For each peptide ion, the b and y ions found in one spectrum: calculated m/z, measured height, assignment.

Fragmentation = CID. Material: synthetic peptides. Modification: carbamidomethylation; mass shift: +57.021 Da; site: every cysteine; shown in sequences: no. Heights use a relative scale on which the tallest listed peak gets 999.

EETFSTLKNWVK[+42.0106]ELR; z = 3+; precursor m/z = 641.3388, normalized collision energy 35
259.092	20	b2+
288.203	70	y2+
294.179	50	y4++
343.713	60	y5++
417.246	190	y3+
436.753	60	y6++
493.775	50	y7++
507.209	20	b4+
525.759	10	b9++
557.822	230	y8++
587.351	999	y4+
594.241	10	b5+
614.364	150	y9++
618.798	50	b10++
664.888	200	y10++
668.333	50	b11++
686.420	290	y5+
708.404	589	y11++
753.385	10	b12++
781.938	160	y12++
808.372	80	b7+
817.907	30	b13++
832.462	250	y13++
872.499	30	y6+
874.449	20	b14++
986.542	40	y7+
1335.658	20	b11+

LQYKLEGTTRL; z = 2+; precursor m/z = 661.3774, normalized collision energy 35
242.150	220	b2+
288.203	20	y2+
388.221	20	b6++
389.251	40	y3+
405.213	150	b3+
416.732	20	b7++
459.274	70	y8++
490.298	60	y4+
517.779	20	b9++
533.308	60	b4+
540.806	539	y9++
547.320	549	y5+
595.830	579	b10++
604.835	519	y10++
646.392	170	b5+
676.362	659	y6+
775.435	170	b6+
789.446	999	y7+
832.456	30	b7+
917.541	410	y8+
933.504	20	b8+
1080.605	699	y9+

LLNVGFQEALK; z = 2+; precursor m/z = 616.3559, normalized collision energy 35
227.175	110	b2+
260.197	20	y2+
331.234	30	y3+
341.218	210	b3+
440.287	260	b4+
460.277	60	y4+
497.308	60	b5+
503.272	160	y9++
559.814	60	y10++
588.335	100	y5+
644.377	40	b6+
735.404	180	y6+
772.435	20	b7+
792.425	999	y7+
891.493	200	y8+
901.478	20	b8+
972.515	30	b9+
1005.536	460	y9+
1085.599	100	b10+
1118.620	10	y10+